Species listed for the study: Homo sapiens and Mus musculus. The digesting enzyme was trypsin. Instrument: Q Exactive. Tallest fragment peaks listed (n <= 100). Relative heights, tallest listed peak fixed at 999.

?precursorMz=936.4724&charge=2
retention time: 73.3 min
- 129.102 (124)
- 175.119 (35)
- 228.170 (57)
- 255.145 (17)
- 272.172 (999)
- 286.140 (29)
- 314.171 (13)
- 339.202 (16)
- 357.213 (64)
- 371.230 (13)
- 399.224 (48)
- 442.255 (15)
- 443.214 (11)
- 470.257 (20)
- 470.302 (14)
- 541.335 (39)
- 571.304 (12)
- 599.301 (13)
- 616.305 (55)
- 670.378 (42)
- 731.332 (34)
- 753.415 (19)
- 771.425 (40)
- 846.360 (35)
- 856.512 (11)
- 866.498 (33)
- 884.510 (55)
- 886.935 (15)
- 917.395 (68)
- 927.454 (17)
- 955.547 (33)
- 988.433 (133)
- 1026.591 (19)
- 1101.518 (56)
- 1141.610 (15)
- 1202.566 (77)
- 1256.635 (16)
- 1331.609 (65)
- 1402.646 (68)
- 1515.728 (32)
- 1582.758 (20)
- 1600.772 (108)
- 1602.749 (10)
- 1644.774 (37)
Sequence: no reliable match
Precursor neutral mass: 1870.930 Da